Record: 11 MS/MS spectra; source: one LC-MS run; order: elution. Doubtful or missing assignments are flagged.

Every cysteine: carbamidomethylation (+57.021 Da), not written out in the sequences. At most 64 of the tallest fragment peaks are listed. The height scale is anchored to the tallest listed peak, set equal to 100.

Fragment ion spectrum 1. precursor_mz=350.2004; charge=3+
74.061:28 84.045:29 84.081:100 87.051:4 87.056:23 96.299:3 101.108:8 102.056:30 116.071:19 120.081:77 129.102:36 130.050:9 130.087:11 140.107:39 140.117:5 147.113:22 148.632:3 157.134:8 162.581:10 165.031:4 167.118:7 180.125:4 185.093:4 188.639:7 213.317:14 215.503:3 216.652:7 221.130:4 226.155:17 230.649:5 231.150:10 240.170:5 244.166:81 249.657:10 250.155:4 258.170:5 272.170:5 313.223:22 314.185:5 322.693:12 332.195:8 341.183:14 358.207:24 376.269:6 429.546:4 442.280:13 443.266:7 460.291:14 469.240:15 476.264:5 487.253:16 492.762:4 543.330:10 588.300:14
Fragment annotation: y1 +K at 147.113, y1^2 at 74.061, y2 +P at 244.166, y3 +N at 358.207, y4 +E at 487.253, y5 +T at 588.300, b2 +K(+56.03)K at 313.223, b3 +F at 460.291, b3^2 at 230.649, y1-18 at 129.102, y1-17 at 130.087, y2-18 at 226.155, y3-17 at 341.183, y4-18 at 469.240, b3-18 at 442.280, b3-17 at 443.266, b4-18 at 543.330, b4-18^2 at 272.170, a1 at 157.134, E-18 immonium at 84.045, K-17 immonium at 84.081, N immonium at 87.056, K immonium at 101.108, E immonium at 102.056, F immonium at 120.081
Proposed peptides:
1. K(+56.03)KFTENPK with an M+1 precursor: 0.65
2. KK(+56.03)FTENPK with an M+1 precursor: 0.10
3. another sequence or form: 0.25
Observed mass: 1047.579 Da (M+1 peak)

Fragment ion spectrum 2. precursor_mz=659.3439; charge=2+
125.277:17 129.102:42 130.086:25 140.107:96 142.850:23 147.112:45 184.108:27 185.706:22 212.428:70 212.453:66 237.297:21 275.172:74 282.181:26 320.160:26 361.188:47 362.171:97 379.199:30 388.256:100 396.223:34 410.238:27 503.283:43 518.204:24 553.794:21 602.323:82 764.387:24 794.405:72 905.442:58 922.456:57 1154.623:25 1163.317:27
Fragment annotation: y1 +K at 147.112, y3 +GA at 275.172, y4 +L at 388.256, y5 +D at 503.283, y7 +YQ at 794.405, y8 +Q at 922.456, y9^2 +K(+56.03) at 553.794, y10^2 +P at 602.323, b3 +NPK(+56.03) at 396.223, y1-18 at 129.102, y1-17 at 130.086, y8-17 at 905.442, b3-17 at 379.199, a2 at 184.108, internal PK(+56.03) at 282.181, internal PK(+56.03)Q at 410.238
Proposed peptides:
1. NPK(+56.03)QYQDLGAK: 0.90
Chemical formula: C58H92N16O19 | Share of listed intensity explained: 57% | Bonds covered: 8 of 10 | Observed mass: 1316.673 Da

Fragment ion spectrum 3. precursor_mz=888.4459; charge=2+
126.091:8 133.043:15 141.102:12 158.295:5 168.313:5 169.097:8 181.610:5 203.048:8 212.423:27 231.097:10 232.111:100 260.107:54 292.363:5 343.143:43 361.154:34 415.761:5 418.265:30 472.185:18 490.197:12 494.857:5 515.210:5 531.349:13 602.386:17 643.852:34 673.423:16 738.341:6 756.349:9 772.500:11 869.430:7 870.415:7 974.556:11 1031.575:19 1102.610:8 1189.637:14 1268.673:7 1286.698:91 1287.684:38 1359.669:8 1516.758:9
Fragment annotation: y3 +K(+42.01)TK at 418.265, y4 +I at 531.349, y5 +A at 602.386, y6 +A at 673.423, y7 +V at 772.500, y9 +SD at 974.556, y10 +G at 1031.575, y11 +A at 1102.610, y12 +S at 1189.637, y13 +P at 1286.698, y13^2 at 643.852, b2 +CV at 260.107, b3 +T at 361.154, b4 +E at 490.197, y13-18 at 1268.673, b3-18 at 343.143, b4-18 at 472.185, b15-17^2 at 756.349, a1 at 133.043, a2 at 232.111, internal TE at 231.097, internal PSAGSD at 515.210, K(ac)-17 immonium at 126.091
Proposed peptides:
1. CVTEPSAGSDVAAIK(+42.01)TK: 0.99
Chemical formula: C74H126N20O28S | Share of listed intensity explained: 78% | Bonds covered: 12 of 16 | Observed mass: 1774.877 Da

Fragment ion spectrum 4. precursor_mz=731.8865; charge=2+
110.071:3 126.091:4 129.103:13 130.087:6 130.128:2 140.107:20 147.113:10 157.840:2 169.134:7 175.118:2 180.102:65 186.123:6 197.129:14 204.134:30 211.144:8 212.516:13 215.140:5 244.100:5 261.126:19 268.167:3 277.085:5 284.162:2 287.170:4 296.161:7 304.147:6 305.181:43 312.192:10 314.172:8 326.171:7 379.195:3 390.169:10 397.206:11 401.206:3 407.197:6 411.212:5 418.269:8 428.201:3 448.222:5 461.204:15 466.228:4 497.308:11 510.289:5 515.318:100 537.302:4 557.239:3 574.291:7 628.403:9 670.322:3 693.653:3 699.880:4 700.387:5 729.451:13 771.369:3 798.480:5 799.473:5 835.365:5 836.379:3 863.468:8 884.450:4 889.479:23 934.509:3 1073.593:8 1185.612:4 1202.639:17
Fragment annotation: y1 +K at 147.113, y2 +G at 204.134, y3 +T at 305.181, y4 +L at 418.269, y5 +P at 515.318, y6 +L at 628.403, y7 +T at 729.451, y8 +C at 889.479, y9 +K(+56.03) at 1073.593, y9^2 at 537.302, y10 +E at 1202.639, b2 +IM(+15.99) at 261.126, b3 +E at 390.169, b4 +K(+56.03) at 574.291, b6 +CT at 835.365, y1-18 at 129.103, y1-17 at 130.087, y2-18 at 186.123, y3-18 at 287.170, y5-18 at 497.308, y10-17 at 1185.612, b2-64 at 197.129, b3-64 at 326.171, b4-64 at 510.289, b5-64 at 670.322, b6-64 at 771.369, b7-64 at 884.450, internal LP at 211.144, internal TL at 215.140, internal M(+15.99)E at 277.085, internal EK(+56.03)-18 at 296.161, internal TLP at 312.192, internal EK(+56.03) at 314.172, internal M(+15.99)EK(+56.03) at 461.204
Proposed peptides:
1. IM(+15.99)EK(+56.03)CTLPLTGK: 0.90
Chemical formula: C63H111N15O20S2 | Share of listed intensity explained: 68% | Bonds covered: 10 of 11 | Observed mass: 1461.758 Da

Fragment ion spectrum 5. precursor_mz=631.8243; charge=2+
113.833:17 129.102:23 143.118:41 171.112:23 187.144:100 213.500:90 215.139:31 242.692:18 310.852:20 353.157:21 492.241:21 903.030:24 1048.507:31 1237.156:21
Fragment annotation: none made
Proposed peptides: not identified
Observed mass: 1261.634 Da

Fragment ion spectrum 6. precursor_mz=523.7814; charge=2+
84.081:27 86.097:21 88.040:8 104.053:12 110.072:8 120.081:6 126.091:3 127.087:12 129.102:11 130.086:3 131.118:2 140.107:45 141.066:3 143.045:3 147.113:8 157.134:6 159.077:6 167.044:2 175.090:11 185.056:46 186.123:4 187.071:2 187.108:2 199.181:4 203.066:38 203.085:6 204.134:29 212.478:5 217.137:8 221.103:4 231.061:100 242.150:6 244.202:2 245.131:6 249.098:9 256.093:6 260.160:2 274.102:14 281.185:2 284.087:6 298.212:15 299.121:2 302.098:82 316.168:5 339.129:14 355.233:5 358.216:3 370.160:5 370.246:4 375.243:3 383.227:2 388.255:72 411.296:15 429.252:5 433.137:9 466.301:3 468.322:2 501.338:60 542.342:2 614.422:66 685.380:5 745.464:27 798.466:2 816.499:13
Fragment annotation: y1 +K at 147.113, y2 +G at 204.134, y3 +K(+56.03) at 388.255, y4 +L at 501.338, y5 +L at 614.422, y6 +M at 745.464, y7 +A at 816.499, b2 +DD at 231.061, b3 +A at 302.098, b4 +M at 433.137, y1-18 at 129.102, y1-17 at 130.086, y2-18 at 186.123, y2-17 at 187.108, y3-18 at 370.246, b3-18 at 284.087, a1 at 88.040, a2 at 203.066, a3 at 274.102, internal DA-28 at 159.077, internal AM-28 at 175.090, internal DA at 187.071, internal AM at 203.085, internal ML-28 at 217.137, internal K(+56.03)G at 242.150, internal ML at 245.131, internal LK(+56.03) at 298.212, internal AML at 316.168, internal LK(+56.03)G at 355.233, internal MLL at 358.216, internal LLK(+56.03) at 411.296, internal AMLL at 429.252, K-17 immonium at 84.081, L/I immonium at 86.097, M immonium at 104.053
Proposed peptides:
1. DDAMLLK(+56.03)GK: 0.90
Chemical formula: C45H79N11O15S | Share of listed intensity explained: 77% | Bonds covered: 7 of 8 | Observed mass: 1045.548 Da

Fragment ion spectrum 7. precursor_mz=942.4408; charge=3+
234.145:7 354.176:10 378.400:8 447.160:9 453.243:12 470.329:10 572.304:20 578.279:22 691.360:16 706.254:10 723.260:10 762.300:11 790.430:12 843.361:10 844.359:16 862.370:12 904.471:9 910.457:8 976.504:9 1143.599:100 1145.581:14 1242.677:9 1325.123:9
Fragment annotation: y2 +SK at 234.145, y5 +SQE at 578.279, y6 +L at 691.360, y7 +V at 790.430, y8 +N at 904.471, y11 +PAA at 1143.599, y11^2 at 572.304, y12 +V at 1242.677, b7 at 762.300, b8-18 at 843.361, b8-17 at 844.359, internal PAAN at 354.176, internal PAANV at 453.243
Proposed peptides:
1. GSNTCELVFEDCK(+42.01)VPAANVLSQESK with an M+1 precursor: 0.70
2. GSN(+0.98)TCELVFEDCK(+42.01)VPAANVLSQESK: 0.20
Observed mass: 2824.301 Da (M+1 peak)

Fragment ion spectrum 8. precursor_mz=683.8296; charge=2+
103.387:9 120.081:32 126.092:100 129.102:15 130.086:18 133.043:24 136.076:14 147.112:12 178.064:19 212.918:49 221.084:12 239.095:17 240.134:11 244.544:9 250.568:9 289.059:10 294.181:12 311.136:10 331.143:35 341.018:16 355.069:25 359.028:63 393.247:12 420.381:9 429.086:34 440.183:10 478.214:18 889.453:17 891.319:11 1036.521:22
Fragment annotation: y1 +K at 147.112, y2 +F at 294.181, y3 +V at 393.247, y7 at 889.453, y8 +F at 1036.521, b2 +CK(+42.01) at 331.143, b3 +F at 478.214, y1-18 at 129.102, y1-17 at 130.086, a1 at 133.043, internal FYE at 440.183, F immonium at 120.081, K(ac)-17 immonium at 126.092, Y immonium at 136.076
Proposed peptides:
1. CK(+42.01)FGFYEVFK: 0.95
Chemical formula: C67H91N13O16S | Share of listed intensity explained: 52% | Bonds covered: 5 of 9 | Observed mass: 1365.645 Da

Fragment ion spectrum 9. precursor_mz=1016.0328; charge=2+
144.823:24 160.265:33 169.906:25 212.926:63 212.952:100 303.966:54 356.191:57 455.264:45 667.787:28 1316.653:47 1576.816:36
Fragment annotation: none made
Proposed peptides: unassigned
Observed mass: 2030.051 Da

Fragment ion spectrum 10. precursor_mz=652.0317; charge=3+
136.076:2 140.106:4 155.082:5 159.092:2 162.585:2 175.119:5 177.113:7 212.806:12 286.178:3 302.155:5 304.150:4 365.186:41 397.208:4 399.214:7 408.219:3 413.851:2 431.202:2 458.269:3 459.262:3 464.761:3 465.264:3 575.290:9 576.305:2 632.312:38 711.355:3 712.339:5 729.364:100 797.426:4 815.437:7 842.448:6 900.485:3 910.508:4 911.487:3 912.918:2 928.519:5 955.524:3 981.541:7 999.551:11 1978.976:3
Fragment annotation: y1 +R at 175.119, y6 at 575.290, y7 +G at 632.312, y8 +P at 729.364, y8^2 at 365.186, y9 +I at 842.448, y10 +I at 955.524, b3 +MGL at 302.155, b7 at 815.437, b7^2 at 408.219, b8 +L at 928.519, b8^2 at 464.761, b9 +A at 999.551, y8-18 at 711.355, y8-17 at 712.339, b7-18 at 797.426, b7-18^2 at 399.214, b8-18 at 910.508, b8-17 at 911.487, b9-18 at 981.541, internal PG at 155.082, internal TK(+56.03) at 286.178, b8^2 13C at 465.264
Proposed peptides:
1. MGLVETK(+56.03)LAIIPGGGGTQR: 0.90
Chemical formula: C85H148N24O26S | Share of listed intensity explained: 83% | Bonds covered: 9 of 18 | Observed mass: 1953.073 Da

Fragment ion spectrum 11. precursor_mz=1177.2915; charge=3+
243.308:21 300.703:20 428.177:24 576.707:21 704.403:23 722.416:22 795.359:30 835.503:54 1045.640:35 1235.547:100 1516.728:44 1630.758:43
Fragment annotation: y7 at 795.359, y11 at 1235.547, y14 +PAL at 1516.728, y15 +N at 1630.758, b6 at 722.416, b7 +L at 835.503, b9 +PI at 1045.640, b6-18 at 704.403, internal PDSQ at 428.177
Proposed peptides:
1. THLLSK(+42.01)LPIPDSQVLTINPALPVEDAAEDYAR with an M+1 precursor: 0.60
2. another sequence or form: 0.40
Observed mass: 3528.853 Da (M+1 peak)

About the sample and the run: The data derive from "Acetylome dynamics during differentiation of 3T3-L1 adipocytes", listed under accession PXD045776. Material from Mus musculus was analysed. The sample: strain: 3T3-L1; material: differentiating adipocyte cells; extract: acetyl-lysine peptide immunoaffinity enrichment. Proteins were subjected to digestion with trypsin. Acquisition was done on Q Exactive HF.